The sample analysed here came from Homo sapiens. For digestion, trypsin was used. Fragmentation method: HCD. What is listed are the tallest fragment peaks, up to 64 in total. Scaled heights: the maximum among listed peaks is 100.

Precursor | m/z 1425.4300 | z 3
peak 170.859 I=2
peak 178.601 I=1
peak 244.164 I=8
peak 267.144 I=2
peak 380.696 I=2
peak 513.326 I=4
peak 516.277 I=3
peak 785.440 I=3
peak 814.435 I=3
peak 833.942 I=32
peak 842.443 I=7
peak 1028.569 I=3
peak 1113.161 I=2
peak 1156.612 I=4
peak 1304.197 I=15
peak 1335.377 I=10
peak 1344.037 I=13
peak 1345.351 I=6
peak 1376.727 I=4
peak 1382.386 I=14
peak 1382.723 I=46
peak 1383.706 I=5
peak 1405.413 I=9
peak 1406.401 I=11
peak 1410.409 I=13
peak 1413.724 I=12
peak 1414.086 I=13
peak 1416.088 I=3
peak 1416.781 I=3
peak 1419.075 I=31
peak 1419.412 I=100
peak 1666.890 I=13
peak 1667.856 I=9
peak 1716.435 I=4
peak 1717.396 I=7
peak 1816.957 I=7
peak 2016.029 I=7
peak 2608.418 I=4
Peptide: LSRREAEALLQLNGDFLVRESTTTPGQYVLTGLQSGQPK isolated at M+1
Reliability: tentative
Could also be: LSRREAEALLQLN[Deamidated]GDFLVRESTTTPGQYVLTGLQSGQPK [doubtful]
Marked peaks for the leading candidate: {"y2": 244.164, "b4": 513.326, "y5": 516.277, "y8": 814.435, "b15²⁺": 833.942, "b7": 842.443, "y10": 1028.569, "y24²⁺": 1304.197, "precursor-H2O³⁺": 1419.075, "precursor-NH3³⁺": 1419.412, "b15": 1666.890, "y32²⁺": 1716.435}